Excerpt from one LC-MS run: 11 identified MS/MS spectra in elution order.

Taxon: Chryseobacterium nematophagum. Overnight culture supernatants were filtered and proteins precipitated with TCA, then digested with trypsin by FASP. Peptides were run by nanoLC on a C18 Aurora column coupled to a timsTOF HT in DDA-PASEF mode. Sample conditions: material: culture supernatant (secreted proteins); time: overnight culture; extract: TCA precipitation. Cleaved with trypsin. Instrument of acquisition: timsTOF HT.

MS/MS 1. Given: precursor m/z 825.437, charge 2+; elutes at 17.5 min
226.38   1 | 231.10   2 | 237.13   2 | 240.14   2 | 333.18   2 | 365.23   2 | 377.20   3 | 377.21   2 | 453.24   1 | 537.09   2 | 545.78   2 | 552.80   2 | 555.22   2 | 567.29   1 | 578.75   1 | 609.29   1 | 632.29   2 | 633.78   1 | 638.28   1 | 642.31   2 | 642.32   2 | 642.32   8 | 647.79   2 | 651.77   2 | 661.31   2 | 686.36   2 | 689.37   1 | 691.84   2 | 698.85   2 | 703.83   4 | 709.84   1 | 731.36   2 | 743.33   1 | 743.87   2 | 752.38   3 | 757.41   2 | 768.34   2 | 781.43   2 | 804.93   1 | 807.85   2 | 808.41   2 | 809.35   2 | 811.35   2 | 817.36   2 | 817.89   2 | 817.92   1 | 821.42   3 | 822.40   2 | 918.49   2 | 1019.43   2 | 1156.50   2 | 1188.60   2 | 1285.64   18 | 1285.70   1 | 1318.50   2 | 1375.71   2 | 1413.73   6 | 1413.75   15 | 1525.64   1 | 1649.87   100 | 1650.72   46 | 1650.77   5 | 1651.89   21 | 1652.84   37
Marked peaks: 377.20 y3 +TEK | 1188.60 y12 | 1285.64 y13 +P | 1413.73 y14 +K | 237.13 b2 +HV | 365.23 b3 +K | 821.42 b8 | 918.49 b9 +P | 752.38 b15++ | 698.85 y14-NH3++ | 689.37 b7-H2O | 743.87 b15-NH3++
Likeliest peptide: HVKPSASNPQGGITEK
Estimated probability: 0.90
Lower-ranked matches: none close
Intensity explained: 13%; Species: Chryseobacterium nematophagum; Measured neutral mass: 1648.859 Da; Order not shown by the fragments: H1-V2, S5-N8, Q10-I13, T14-E15

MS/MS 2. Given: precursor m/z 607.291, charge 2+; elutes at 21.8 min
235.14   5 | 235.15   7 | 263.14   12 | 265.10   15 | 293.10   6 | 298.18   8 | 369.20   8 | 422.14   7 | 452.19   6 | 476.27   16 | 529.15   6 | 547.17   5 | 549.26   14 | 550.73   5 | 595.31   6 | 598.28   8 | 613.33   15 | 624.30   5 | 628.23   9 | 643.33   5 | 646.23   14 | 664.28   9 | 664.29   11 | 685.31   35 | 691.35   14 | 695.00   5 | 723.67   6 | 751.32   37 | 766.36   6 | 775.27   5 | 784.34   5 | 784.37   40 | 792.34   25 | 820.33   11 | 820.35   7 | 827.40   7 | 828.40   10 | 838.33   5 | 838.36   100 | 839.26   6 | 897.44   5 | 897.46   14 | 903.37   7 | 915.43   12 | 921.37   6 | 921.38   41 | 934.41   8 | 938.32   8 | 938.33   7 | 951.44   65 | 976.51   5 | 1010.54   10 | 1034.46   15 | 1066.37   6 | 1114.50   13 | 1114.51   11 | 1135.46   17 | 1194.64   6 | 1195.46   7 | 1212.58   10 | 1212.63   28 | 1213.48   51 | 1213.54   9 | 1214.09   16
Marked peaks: 549.26 y5 | 664.29 y6 +D | 751.32 y7 +S | 838.36 y8 +S | 951.44 y9 +I | 1114.50 y10 +Y | 263.14 b2 +VY | 820.35 y8-H2O | 934.41 y9-NH3 | 235.14 a2 | 598.28 prec-H2O++
Likeliest peptide: VYISSDGTSER
Estimated probability: 0.99
Lower-ranked matches: none close
Intensity explained: 31%; Measured neutral mass: 1212.567 Da; Order not shown by the fragments: G7-R11
Likely also present: TTLIVSNDHGR [z=2] - 369.20 y3 | 685.31 y6 | 784.37 y7 | 897.46 y8 | 1010.54 y9

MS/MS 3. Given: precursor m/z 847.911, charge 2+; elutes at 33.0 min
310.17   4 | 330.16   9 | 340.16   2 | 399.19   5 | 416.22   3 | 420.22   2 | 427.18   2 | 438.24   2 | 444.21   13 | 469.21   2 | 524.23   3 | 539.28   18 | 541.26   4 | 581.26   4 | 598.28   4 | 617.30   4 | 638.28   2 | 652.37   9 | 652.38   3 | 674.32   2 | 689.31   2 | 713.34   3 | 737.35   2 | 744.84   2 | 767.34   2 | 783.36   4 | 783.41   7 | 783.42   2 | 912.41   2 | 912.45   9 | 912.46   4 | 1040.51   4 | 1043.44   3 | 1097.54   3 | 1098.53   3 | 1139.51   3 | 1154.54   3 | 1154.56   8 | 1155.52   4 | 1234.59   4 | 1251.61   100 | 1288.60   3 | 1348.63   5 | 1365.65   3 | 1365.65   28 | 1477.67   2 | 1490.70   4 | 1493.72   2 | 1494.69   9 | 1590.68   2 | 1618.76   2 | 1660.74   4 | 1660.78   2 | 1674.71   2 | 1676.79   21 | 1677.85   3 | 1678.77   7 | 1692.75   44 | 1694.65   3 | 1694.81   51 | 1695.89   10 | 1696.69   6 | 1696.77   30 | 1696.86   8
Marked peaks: 310.17 y2 +YK | 438.24 y3 +Q | 539.28 y4 +T | 652.37 y5 +I | 783.41 y6 +M | 912.45 y7 +E | 1040.51 y8 +Q | 1097.54 y9 +G | 1154.56 y10 +G | 1251.61 y11 +P | 1365.65 y12 +N | 1494.69 y13 +E | 330.16 b3 +SLE | 444.21 b4 +N | 541.26 b5 +P | 598.28 b6 +G | 783.36 b8 +GQ | 912.41 b9 +E | 1043.44 b10 +M | 420.22 y3-H2O | 1234.59 y11-NH3 | 617.30 y11-H2O++ | 1348.63 y12-NH3 | 674.32 y12-H2O++ | 1477.67 y13-NH3 | 427.18 b4-NH3 | 524.23 b5-NH3 | 581.26 b6-NH3 | 638.28 b7-NH3 | 1139.51 b11-NH3 | 416.22 a4 | 1694.81 prec | 469.21 PGGQE internal | 1098.53 y9 iso1
Likeliest peptide: SLENPGGQEMITQYK
Estimated probability: 0.99
Lower-ranked matches: none close
Intensity explained: 59%; Species: Chryseobacterium nematophagum; Measured neutral mass: 1693.807 Da; Order not shown by the fragments: S1-L2, Y14-K15

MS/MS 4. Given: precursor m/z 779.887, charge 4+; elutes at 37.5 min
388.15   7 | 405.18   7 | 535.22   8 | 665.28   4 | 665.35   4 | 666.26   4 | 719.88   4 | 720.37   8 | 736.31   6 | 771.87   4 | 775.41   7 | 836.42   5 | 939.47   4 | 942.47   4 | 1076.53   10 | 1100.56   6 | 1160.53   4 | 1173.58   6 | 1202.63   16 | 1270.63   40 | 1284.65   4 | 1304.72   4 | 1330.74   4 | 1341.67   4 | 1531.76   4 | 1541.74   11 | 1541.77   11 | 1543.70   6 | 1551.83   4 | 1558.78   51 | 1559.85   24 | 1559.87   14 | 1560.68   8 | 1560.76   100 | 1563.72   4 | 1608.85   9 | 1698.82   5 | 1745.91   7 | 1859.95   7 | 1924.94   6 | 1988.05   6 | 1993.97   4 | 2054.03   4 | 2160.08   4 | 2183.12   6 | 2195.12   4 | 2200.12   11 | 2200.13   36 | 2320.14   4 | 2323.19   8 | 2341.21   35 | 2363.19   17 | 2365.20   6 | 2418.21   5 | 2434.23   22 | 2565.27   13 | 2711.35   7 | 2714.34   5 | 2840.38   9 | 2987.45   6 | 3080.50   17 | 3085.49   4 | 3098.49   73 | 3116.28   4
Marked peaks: 719.88 y12++ | 1551.83 y13 +I | 1608.85 y14 +G | 1745.91 y15 +H | 1859.95 y16 +N | 1988.05 y17 +K | 2200.13 y19 +PD | 1100.56 y19++ | 2363.19 y20 +Y | 2434.23 y21 +A | 2565.27 y22 +M | 405.18 b3 +QFE | 2183.12 y19-NH3 | 1173.58 y20-NH3++ | 388.15 b3-NH3 | 535.22 b4-NH3 | 665.28 b5-H2O | 666.26 b5-NH3 | 736.31 b6-H2O
Likeliest peptide: QFEFMAYPDKNHGIYGGQTRPQLYQK
Estimated probability: 0.90
Lower-ranked matches: none close
Intensity explained: 24%; Measured neutral mass: 3115.519 Da; Order not shown by the fragments: Q1-E3, P8-D9, Y15-K26

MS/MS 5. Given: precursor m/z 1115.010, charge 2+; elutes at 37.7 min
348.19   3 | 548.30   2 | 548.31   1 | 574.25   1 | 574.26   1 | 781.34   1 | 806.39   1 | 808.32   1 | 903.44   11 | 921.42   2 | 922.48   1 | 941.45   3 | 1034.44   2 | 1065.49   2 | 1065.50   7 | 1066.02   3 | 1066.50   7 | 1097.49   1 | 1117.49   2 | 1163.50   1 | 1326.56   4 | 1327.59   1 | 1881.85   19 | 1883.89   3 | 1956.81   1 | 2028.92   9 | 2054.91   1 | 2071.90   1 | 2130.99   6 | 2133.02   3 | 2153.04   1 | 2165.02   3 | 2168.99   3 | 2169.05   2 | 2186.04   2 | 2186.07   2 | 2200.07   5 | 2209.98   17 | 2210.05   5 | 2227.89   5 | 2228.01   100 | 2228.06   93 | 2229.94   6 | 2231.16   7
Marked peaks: 348.19 y3 +NSK | 548.30 y5 +SI | 806.39 y7 +EE | 903.44 y8 +P | 1066.50 y9 +Y | 2028.92 y17 | 574.25 b5 | 808.32 b7 +SM(ox) | 1163.50 b10 +LNQ | 1326.56 b11 +Y
Likeliest peptide: AEFPESM(ox)LNQYPEESINSK
Estimated probability: 0.99
Lower-ranked matches: none close
Intensity explained: 11%; Measured neutral mass: 2228.005 Da; Order not shown by the fragments: A1-E2, F3-E5, S6-M7, L8-Q10, S15-I16, N17-K19

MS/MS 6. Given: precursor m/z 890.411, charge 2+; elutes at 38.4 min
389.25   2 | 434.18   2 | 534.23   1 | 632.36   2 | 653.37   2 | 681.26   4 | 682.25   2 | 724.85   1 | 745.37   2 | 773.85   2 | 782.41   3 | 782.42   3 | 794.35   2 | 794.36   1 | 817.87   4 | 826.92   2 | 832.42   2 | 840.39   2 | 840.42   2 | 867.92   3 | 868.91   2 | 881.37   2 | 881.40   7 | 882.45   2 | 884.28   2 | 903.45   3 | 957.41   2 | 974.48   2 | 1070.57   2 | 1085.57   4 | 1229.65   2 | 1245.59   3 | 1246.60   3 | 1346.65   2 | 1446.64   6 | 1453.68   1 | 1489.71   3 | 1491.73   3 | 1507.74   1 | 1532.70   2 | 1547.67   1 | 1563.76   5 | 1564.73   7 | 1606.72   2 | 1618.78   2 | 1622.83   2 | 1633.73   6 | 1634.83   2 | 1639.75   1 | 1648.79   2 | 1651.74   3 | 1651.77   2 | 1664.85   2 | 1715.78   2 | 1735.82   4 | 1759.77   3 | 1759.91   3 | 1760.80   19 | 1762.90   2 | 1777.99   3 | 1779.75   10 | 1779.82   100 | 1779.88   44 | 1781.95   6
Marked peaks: 389.25 y3 +TIR | 653.37 y5 +TY | 782.41 y6 +E | 1085.57 y9 +GFV | 1245.59 y10 +C(cam) | 1346.65 y11 +T | 1651.74 y14 +GM(ox)T | 434.18 b5 | 1633.73 y14-H2O | 817.87 y14-NH3++ | 881.40 prec-H2O++ | 1779.82 prec | 1246.60 y10 iso1
Likeliest peptide: GAGM(ox)TTC(cam)GFVETYTIR
Estimated probability: 0.90
Lower-ranked matches: none close
Intensity explained: 42%; Measured neutral mass: 1778.807 Da; Order not shown by the fragments: G1-A2, G3-T5, G8-V10, T12-Y13, T14-R16

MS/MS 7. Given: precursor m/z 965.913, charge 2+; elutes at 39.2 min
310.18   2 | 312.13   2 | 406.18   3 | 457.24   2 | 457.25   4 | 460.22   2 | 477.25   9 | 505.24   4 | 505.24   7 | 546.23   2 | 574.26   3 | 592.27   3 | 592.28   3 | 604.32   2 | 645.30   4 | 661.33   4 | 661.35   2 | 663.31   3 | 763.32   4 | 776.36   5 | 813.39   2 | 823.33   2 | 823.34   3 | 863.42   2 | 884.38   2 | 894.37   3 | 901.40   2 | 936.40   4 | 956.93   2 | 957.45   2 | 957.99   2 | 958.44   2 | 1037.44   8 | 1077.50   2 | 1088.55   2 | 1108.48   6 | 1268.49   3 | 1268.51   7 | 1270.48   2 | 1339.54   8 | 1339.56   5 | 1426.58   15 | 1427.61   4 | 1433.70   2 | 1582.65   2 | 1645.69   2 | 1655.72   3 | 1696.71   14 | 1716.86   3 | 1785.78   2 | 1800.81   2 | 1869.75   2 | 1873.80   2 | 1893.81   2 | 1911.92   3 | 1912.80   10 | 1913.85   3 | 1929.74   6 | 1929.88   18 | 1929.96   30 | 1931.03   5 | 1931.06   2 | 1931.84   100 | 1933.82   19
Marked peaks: 310.18 y2 +YK | 457.25 y3 +F | 604.32 y4 +F | 661.33 y5 +G | 776.36 y6 +D | 936.40 y7 +C(cam) | 1037.44 y8 +T | 1108.48 y9 +A | 1268.51 y10 +C(cam) | 1339.54 y11 +A | 1426.58 y12 +S | 763.32 y13++ +V | 1582.65 y14 +G | 1696.71 y16 +GG | 884.38 y17++ +A | 406.18 b5 | 505.24 b6 +V | 592.27 b7 +S | 663.31 b8 +A | 823.34 b9 +C(cam) | 894.37 b10 +A | 1270.48 b13 +TC(cam)D | 546.23 y9-NH3++ | 574.26 b7-H2O | 645.30 b8-H2O | 477.25 a6
Likeliest peptide: YAGGGVSAC(cam)ATC(cam)DGFFYK
Estimated probability: 0.99
Lower-ranked matches: none close
Intensity explained: 33%; Species: Chryseobacterium nematophagum; Measured neutral mass: 1929.811 Da; Order not shown by the fragments: Y17-K18

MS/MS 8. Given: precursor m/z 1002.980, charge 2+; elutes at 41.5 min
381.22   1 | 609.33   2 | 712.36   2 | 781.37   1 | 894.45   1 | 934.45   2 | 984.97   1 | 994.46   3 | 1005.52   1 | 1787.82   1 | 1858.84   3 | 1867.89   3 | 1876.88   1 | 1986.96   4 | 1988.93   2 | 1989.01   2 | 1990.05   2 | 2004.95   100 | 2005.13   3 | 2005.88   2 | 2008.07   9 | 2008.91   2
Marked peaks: 381.22 y3 +YAK | 609.33 y5 +LD | 781.37 y7 +GD | 894.45 y8 +I | 1867.89 y16 | 934.45 y16++ | 1787.82 b15 | 1858.84 b16 +A | 994.46 prec-NH3++ | 2004.95 prec
Likeliest peptide: HFLDTVC(cam)THIGDLDYAK
Estimated probability: 0.90
Lower-ranked matches: none close
Intensity explained: 80%; Species: Chryseobacterium nematophagum; Measured neutral mass: 2003.945 Da; Order not shown by the fragments: F2-H9, G11-D12, L13-D14

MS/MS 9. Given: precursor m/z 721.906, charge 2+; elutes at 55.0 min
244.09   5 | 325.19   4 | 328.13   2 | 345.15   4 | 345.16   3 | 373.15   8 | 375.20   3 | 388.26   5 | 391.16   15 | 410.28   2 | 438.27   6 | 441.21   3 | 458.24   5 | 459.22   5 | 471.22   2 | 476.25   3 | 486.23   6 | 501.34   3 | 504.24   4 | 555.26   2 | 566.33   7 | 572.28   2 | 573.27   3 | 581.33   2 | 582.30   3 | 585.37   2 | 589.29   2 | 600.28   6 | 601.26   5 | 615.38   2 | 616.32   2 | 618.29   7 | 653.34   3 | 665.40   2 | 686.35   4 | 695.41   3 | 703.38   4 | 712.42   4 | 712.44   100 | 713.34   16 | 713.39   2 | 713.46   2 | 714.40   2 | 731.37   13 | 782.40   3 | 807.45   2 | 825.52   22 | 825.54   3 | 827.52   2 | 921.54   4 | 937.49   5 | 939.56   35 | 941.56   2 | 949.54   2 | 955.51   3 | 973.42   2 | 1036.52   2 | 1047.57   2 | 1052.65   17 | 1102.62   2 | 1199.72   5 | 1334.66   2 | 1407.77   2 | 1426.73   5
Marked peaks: 388.26 y3 +LQK | 501.34 y4 +I | 615.38 y5 +N | 712.44 y6 +P | 825.52 y7 +I | 939.56 y8 +N | 1052.65 y9 +L | 1199.72 y10 +F | 244.09 b2 +EN | 391.16 b3 +F | 504.24 b4 +L | 618.29 b5 +N | 731.37 b6 +I | 695.41 y6-NH3 | 373.15 b3-H2O | 486.23 b4-H2O | 600.28 b5-H2O | 601.26 b5-NH3 | 476.25 a4 | 703.38 a6 | 713.39 prec-NH3++ | 325.19 NIP internal | 375.20 NFL internal | 438.27 LNIP internal | 566.33 PNILQ internal
Likeliest peptide: ENFLNIPNILQK
Estimated probability: 0.99
Lower-ranked matches: none close
Intensity explained: 71%; Measured neutral mass: 1441.797 Da; Order not shown by the fragments: E1-N2, L10-K12

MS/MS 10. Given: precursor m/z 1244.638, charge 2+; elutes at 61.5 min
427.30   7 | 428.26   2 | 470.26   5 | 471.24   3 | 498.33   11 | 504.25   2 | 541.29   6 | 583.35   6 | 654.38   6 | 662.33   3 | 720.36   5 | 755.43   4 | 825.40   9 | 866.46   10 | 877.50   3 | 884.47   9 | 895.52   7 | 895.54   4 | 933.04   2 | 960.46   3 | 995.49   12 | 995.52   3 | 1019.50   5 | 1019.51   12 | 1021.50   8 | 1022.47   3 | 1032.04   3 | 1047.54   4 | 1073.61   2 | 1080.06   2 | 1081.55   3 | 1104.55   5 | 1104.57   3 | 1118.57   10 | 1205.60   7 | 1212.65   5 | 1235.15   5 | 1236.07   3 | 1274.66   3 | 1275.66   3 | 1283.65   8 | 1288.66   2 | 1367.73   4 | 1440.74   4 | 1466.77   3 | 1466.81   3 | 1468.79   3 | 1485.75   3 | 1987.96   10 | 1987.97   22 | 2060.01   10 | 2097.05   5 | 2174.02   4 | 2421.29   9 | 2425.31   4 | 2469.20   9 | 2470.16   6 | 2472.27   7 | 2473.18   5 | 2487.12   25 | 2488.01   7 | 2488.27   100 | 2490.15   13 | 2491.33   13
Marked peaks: 662.33 y6 | 825.40 y7 +Y | 1283.65 y11 | 470.26 b4 | 583.35 b5 +I | 654.38 b6 +A | 755.43 b7 +T | 884.47 b8 +E | 1047.54 b9 +Y | 1104.55 b10 +G | 1205.60 b11 +T | 866.46 b8-H2O
Likeliest peptide: DLLQIATEYGTPVYVYDAESIK
Estimated probability: 0.90
Lower-ranked matches: none close
Intensity explained: 16%; Species: Chryseobacterium nematophagum; Measured neutral mass: 2487.261 Da; Order not shown by the fragments: D1-Q4, P12-V15, D17-K22
Likely also present: TLIVAPQTAGC(cam)VGVVPM(ox)QC(cam)LQVK [z=2] - 895.52 b9 | 1019.50 y8 | 1118.57 y9 | 1274.66 y11 | 1367.73 b14 | 1466.81 b15 | 1987.97 y18

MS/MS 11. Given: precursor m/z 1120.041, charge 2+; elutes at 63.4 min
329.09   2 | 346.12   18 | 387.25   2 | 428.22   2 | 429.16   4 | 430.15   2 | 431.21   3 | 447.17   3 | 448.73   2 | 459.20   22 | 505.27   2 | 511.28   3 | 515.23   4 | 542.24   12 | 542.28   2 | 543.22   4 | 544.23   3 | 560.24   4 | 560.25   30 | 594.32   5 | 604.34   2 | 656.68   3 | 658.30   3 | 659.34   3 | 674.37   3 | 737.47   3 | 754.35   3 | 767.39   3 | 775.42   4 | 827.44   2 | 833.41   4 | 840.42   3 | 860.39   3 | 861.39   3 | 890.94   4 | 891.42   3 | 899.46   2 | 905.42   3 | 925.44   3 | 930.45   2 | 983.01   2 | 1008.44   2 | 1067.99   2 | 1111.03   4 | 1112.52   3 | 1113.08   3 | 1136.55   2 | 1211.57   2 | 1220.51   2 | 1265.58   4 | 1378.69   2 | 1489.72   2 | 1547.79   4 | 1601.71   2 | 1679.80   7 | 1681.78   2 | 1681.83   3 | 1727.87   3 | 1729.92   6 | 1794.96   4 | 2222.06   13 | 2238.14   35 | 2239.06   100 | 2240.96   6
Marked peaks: 674.37 y6 | 775.42 y7 +T | 1136.55 y10 +TEM | 1265.58 y11 +E | 1378.69 y12 +I | 1679.80 y15 +PGF | 840.42 y15++ | 890.94 y16++ +T | 983.01 y18++ +AI | 346.12 b3 +C(cam)NA | 459.20 b4 +I | 560.25 b5 +T | 861.39 b8 +PGF | 329.09 b3-NH3 | 542.24 b5-H2O | 543.22 b5-NH3 | 431.21 a4 | 1111.03 prec-H2O++ | 2239.06 prec
Likeliest peptide: C(cam)NAITPGFIETEMTAVLDEK
Estimated probability: 0.90
Lower-ranked matches: none close
Intensity explained: 57%; Species: Chryseobacterium nematophagum; Measured neutral mass: 2238.067 Da; Order not shown by the fragments: C1-N2, P6-F8, T11-M13, A15-K20